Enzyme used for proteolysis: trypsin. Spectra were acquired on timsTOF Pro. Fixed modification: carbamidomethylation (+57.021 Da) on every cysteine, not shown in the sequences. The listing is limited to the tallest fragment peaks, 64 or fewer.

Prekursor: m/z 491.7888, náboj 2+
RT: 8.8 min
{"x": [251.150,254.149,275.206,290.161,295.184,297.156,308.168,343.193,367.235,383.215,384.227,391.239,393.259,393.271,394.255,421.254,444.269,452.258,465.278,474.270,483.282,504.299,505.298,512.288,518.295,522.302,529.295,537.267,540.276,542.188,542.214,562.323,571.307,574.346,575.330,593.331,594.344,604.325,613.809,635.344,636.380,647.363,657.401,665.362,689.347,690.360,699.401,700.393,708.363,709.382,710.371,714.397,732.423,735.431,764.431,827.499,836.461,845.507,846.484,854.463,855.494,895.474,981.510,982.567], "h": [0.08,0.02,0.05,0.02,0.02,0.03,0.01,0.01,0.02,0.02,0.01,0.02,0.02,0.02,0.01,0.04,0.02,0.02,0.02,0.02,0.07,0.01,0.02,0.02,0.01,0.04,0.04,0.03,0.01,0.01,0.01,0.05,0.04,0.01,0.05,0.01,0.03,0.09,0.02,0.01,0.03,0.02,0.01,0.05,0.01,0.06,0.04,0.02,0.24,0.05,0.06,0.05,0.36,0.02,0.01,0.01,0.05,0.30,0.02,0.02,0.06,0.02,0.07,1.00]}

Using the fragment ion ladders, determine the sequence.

The precursor ion (m/z 491.7888, charge 2+) has a neutral mass of 981.563 Da.

Start at 19.018 (water plus a proton) and follow the y series from the C-terminus:
y2 275.206: +256.188 = possibly K + K
y? 562.323: +287.117 = a gap that could be T + W
y? 732.423: +170.100 = a gap that could be A + V, or G + L/I
y? 845.507: +113.084 = L/I
The last y ion falls 137.06 short of MH+, which corresponds to H

b ions read from the N-terminal end; the starting point is a proton (1.007):
b2 251.150: +250.143 = a gap that could be H + L/I
b3 308.168: +57.018 = G
b4 421.254: +113.086 = L/I
b5 522.302: +101.048 = T
b? 708.363: +186.061 = a gap that could be W, or A + D, or E + G
b? 836.461: +128.098 = K
What is left from the last b ion to MH+ less water: 128.10 = K

Combined: HLGLT[186.061 Da]KK. These steps give only the mass of each gap. L = Leu or Ile.

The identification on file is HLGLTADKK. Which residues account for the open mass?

- AD: calculated 186.064, observed 186.061
The whole peptide comes to 981.561 Da, against 981.563 measured.

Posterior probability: 99%
Peak labels:
precursor 982.57
y7 732.42
y8 845.51
b7 708.36
b2 251.15
b7-H2O 690.36
b6-H2O 575.33
y5 562.32
b8 836.46
y2 275.21
b4 421.25
b5 522.30
b3-H2O 290.16
a4 393.26
b3 308.17
y8-H2O 827.50